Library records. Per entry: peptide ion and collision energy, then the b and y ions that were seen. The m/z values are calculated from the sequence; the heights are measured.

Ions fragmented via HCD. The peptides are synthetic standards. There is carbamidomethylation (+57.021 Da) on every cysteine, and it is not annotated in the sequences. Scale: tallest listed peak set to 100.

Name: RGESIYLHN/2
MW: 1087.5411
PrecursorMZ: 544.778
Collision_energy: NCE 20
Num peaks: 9
270.120 24 y_2
353.680 3 b_6++
383.204 5 y_3
478.751 100 b_8++
543.289 11 b_5
546.267 4 y_4
706.352 11 b_6
819.436 41 b_7
932.447 3 y_8

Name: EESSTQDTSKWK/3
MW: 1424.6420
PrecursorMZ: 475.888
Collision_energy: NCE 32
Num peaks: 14
147.113 38 y_1
259.092 9 b_2
325.187 8 y_5++
333.192 29 y_2
382.701 12 y_6++
446.730 34 y_7++
497.254 92 y_8++
540.770 74 y_9++
548.319 22 y_4
584.286 100 y_10++
649.367 17 y_5
764.394 55 y_6
892.452 23 y_7
993.500 9 y_8

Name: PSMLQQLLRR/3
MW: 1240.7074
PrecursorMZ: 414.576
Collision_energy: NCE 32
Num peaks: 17
175.119 15 y_1
185.092 5 b_2
316.133 1 b_3
331.220 1 y_2
343.227 1 y_5++
407.256 6 y_6++
429.217 1 b_4
444.304 1 y_3
463.798 13 y_7++
529.319 29 y_8++
534.305 1 b_9++
557.275 1 b_5
557.388 1 y_4
572.835 100 y_9++
685.447 2 y_5
813.505 2 y_6
926.589 1 y_7